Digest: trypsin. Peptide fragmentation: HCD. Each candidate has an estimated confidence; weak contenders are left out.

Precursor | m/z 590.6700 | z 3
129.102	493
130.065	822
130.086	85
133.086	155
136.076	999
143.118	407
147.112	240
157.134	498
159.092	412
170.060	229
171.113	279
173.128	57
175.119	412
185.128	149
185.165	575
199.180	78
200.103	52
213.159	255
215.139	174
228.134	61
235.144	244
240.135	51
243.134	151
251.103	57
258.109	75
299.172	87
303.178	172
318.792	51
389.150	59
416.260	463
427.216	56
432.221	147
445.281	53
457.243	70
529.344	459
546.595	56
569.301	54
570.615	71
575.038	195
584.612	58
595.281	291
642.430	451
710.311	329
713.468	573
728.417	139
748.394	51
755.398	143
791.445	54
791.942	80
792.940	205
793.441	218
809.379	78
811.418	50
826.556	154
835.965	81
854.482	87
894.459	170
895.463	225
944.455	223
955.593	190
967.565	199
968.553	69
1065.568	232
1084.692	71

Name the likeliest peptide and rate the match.
* VAQEMQKEIAIILQR (very strong)

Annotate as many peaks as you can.
175.12 y1+, 303.18 y2+, 416.26 y3+, 529.34 y4+, 642.43 y5+, 713.47 y6+, 826.56 y7+, 955.59 y8+, 835.97 y14++, 171.11 b2+, 299.17 b3+, 944.46 b8+, 791.45 y13-H2O++, 791.94 y13-NH3++, 143.12 a2+, 389.15 QEM internal

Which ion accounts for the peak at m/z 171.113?
The peak at m/z 171.113 is the ion b2+, which here means the first 2 residues (VA), charge 1+.